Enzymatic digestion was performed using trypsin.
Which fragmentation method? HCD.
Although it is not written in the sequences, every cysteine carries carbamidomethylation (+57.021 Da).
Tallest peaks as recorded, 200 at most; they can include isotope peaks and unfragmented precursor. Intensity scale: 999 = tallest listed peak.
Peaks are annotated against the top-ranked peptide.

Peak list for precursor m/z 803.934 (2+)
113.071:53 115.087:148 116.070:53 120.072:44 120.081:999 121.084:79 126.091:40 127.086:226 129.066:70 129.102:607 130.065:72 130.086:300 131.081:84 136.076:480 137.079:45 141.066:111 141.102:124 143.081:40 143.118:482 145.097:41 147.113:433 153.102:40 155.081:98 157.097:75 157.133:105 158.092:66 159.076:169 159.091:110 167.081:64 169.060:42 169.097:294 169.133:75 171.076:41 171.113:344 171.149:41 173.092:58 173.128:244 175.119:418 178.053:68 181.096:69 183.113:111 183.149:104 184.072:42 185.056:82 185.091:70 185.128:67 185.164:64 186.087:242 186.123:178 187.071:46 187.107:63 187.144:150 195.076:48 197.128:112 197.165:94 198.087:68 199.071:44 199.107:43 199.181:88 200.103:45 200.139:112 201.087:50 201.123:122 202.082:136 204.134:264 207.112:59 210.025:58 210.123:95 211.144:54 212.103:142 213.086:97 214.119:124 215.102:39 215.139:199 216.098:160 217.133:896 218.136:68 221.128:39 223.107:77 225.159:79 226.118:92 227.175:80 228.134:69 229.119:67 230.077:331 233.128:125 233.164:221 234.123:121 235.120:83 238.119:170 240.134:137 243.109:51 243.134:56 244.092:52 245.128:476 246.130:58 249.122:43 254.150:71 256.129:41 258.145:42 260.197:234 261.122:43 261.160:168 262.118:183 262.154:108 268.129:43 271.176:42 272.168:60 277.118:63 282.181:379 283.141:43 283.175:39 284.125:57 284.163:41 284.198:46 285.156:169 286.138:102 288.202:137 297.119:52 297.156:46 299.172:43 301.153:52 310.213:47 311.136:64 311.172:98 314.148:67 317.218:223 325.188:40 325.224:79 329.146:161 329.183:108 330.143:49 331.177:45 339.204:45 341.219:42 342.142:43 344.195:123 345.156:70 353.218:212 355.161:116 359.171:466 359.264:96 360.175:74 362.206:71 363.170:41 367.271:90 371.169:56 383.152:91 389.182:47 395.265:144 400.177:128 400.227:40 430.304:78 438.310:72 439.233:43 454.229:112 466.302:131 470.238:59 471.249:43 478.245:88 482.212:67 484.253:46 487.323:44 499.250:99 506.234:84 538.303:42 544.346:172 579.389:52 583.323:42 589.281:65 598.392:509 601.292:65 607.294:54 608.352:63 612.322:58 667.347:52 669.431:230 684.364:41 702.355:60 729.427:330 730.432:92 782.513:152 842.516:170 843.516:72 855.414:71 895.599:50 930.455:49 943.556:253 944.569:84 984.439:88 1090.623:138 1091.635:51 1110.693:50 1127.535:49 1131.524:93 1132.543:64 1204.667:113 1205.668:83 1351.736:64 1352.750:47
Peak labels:
120.08 immonium F
121.08 immonium F iso1
129.10 y1-H2O
130.09 y1-NH3
131.08 a2
141.07 b2-H2O
147.11 y1
159.08 b2
228.13 a3
238.12 b3-H2O
243.11 internal GQG
256.13 b3
260.20 y2
285.16 internal GQV
299.17 internal LGQ
314.15 internal QGQ
341.22 internal QVI
344.20 internal FTL-H2O
359.17 internal PFN
359.26 y3
360.18 internal PFN iso1
362.21 internal FTL
371.17 internal GQGQ
487.32 y4
544.35 y5
729.43 y7
730.43 y7 iso1
842.52 y8
843.52 y8 iso1
943.56 y9
1090.62 y10
1091.64 y10 iso1
1204.67 y11
1205.67 y11 iso1
1351.74 y12
1352.75 y12 iso1
Candidate: GTPFNFTLGQGQVIK (99%)
Molecular formula: C74H115N19O21 | Explained intensity: 26% | Bonds covered: 12 of 14 | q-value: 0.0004 | Observed mass: 1605.853 Da | Order not shown by the fragments: G1-T2, G9-Q10